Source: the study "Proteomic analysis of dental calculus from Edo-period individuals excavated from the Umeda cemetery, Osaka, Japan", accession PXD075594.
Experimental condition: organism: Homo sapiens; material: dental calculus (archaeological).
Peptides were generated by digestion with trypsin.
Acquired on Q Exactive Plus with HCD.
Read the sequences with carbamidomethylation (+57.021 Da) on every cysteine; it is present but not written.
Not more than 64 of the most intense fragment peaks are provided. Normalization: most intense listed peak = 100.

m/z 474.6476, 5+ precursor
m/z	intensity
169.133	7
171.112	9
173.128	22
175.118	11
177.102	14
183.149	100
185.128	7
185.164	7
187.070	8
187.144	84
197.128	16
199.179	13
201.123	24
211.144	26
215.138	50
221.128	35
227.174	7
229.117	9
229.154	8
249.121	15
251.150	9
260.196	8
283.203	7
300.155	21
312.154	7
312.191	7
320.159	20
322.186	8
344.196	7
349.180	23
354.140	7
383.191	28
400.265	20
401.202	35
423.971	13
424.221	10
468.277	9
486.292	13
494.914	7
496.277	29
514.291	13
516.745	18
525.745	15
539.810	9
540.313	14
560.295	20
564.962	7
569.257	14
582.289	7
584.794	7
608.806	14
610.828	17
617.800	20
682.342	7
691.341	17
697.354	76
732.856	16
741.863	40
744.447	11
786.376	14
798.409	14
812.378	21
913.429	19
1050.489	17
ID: TIADLYPITFALHTDHCPRK - almost certain, 99%
Mods: only the fixed ones
Calculated mass: 2368.1998 Da
Cleavages seen: 15 of 19
Observed mass: 2368.202 Da
Order not shown by the fragments: T1-I2, A3-D4, P18-K20
Fragment annotation:
183.15	int(PI-CO)
185.13	int(IA)
187.07	int(AD)
187.14	a2
197.13	b2-H2O
201.12	int(DL-CO)
211.14	int(PI)
215.14	b2
221.13	int(TF-CO)
229.12	int(DL)
249.12	int(TF)
251.15	int(LH)
300.16	int(IAD)
312.19	int(PIT)
320.16	int(TFA)
322.19	int(ALH)
349.18	y5++
354.14	int(HTD)
383.19	b4-H2O
400.27	y3
401.20	b4
486.29	a5
494.91	y12+++
496.28	b5-H2O
514.29	b5
516.75	y8-H2O++
525.75	y8++
560.30	y4
564.96	y14+++
582.29	y9++
608.81	y10-H2O++
617.80	y10++
682.34	y11-H2O++
691.34	y11++
697.35	y5
732.86	y12-H2O++
741.86	y12++
798.41	y13++
812.38	y6
913.43	y7
1050.49	y8